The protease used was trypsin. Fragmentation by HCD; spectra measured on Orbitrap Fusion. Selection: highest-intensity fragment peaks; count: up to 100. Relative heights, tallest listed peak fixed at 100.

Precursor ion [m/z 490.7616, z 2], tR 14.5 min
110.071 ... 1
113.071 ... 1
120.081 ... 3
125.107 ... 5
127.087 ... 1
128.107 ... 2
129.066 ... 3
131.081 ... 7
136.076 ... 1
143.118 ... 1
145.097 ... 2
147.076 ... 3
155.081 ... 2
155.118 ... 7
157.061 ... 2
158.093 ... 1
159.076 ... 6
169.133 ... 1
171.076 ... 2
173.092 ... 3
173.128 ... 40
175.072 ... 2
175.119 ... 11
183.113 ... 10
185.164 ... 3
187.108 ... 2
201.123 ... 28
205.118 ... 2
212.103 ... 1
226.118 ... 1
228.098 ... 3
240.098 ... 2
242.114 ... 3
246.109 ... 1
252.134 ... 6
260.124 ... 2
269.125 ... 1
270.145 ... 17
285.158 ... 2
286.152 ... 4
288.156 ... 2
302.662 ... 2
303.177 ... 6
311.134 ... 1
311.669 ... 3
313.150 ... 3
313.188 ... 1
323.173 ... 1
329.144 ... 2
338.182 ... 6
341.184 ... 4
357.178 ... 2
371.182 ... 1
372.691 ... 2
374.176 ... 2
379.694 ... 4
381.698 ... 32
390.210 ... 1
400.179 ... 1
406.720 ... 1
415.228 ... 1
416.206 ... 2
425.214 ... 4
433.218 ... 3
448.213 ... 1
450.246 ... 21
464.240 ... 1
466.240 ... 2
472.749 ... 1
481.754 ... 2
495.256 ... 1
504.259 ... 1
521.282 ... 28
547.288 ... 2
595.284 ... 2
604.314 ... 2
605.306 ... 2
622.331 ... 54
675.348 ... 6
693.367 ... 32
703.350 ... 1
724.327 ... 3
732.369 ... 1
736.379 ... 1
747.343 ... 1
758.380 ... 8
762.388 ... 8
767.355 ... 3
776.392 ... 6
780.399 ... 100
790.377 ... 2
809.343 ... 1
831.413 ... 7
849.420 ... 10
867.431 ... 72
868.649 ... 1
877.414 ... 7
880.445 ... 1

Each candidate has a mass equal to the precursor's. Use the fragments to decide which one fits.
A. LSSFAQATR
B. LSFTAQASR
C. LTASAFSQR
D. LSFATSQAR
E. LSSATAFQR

E, LSSATAFQR. The matched b and y ions number 6 for A, 4 for B, 4 for C, 4 for D and 11 for E.

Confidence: firm, 99%
Peak assignments: imm. F (120.08), internal-SA-CO (131.08), internal-AT-CO (145.10), internal-SS-CO (147.08), internal-AT-H2O (155.08), internal-SS-H2O (157.06), y1-NH3 (158.09), internal-SA (159.08), internal-AT (173.09), a2 (173.13), internal-SS (175.07), y1 (175.12), b2-H2O (183.11), b2 (201.12), internal-SSA-H2O (228.10), internal-SAT-H2O (242.11), internal-SSA (246.11), internal-SAT (260.12), b3-H2O (270.15), y2-NH3 (286.15), b3 (288.16), y5-H2O++ (302.66), y2 (303.18), y5++ (311.67), y6-H2O++ (338.18), b4-H2O (341.18), y7-H2O++ (381.70), y8-H2O++ (425.21), y3-NH3 (433.22), y3 (450.25), p-H2O++ (481.75), y4-NH3 (504.26), y4 (521.28), y5-H2O (604.31), y5-NH3 (605.31), y5 (622.33), y6 (693.37), y7-H2O (762.39), y7 (780.40), y8-H2O (849.42), y8 (867.43)